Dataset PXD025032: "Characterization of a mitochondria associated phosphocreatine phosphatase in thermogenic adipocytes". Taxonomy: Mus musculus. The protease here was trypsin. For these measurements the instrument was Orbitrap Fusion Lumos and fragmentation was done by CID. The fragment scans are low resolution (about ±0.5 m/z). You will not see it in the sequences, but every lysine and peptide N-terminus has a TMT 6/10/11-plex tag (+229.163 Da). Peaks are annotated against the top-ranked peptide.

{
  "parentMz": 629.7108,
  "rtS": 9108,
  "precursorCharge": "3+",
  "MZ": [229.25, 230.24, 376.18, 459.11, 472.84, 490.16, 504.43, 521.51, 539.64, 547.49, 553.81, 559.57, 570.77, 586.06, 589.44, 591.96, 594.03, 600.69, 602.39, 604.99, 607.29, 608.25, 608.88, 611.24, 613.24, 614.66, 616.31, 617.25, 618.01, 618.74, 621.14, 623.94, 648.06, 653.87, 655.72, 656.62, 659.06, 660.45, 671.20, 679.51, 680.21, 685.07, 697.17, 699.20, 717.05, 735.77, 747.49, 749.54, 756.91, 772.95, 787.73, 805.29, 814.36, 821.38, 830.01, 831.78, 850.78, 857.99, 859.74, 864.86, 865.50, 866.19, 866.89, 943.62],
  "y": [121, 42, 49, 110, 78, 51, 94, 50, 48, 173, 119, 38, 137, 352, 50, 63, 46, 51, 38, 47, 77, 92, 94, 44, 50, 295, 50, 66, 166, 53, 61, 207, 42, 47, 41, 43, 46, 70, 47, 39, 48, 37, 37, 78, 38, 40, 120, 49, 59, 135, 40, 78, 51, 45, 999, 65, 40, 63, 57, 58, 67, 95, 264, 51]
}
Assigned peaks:
376.18: y1
547.49: y3
570.77: b8(2+)
614.66: b9(2+)
623.94: p-H2O(3+)
660.45: y4
747.49: y5
943.62: y7
Top candidate: SLRPNFPVSIGNK
Assignment confidence: 99%
PTMs: only the fixed ones | Elemental formula: C80[13C]8H145N21[15N]2O22 | Monoisotopic mass: 1886.1144 Da | Mass error: -2.0 ppm | Cleavages seen: 5 of 12